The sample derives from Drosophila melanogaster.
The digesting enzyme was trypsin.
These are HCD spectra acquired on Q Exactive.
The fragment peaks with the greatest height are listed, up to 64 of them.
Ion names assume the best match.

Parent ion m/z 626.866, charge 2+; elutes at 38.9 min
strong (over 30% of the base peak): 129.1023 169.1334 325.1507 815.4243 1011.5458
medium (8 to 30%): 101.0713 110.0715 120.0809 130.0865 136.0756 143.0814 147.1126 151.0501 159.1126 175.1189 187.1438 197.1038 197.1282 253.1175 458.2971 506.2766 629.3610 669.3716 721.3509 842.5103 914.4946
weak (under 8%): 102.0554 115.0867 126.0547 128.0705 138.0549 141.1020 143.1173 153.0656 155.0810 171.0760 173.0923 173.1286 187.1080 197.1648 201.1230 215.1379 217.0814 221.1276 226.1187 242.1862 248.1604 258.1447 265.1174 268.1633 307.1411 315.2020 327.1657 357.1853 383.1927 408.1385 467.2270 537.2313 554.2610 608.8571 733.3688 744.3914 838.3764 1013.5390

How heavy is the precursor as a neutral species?
It comes to 1251.717 Da, via (m/z − 1.00728) × 2.

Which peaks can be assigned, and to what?
* 129.1023 = y1-H2O
* 130.0865 = y1-NH3
* 147.1126 = y1
* 242.1862 = b2
* 248.1604 = y2
* 268.1633 = internal PVA
* 383.1927 = internal PVAD
* 458.2971 = y4
* 506.2766 = y10^2
* 629.3610 = y6
* 744.3914 = y7
* 815.4243 = y8
* 914.4946 = y9
* 1011.5458 = y10

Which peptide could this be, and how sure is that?
KIPVADGNPLTK, 99%

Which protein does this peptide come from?
very-long-chain enoyl-CoA reductase (Tecr, Q95R45), residues 225 to 236 (not unique: other genes encoding it, 1).

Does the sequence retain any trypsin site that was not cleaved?
1 missed: after K1.

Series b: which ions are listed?
b2.

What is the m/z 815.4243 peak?
m/z: 815.4243 | Ion: y8 | Description: the last 8 residues (ADGNPLTK), charge 1+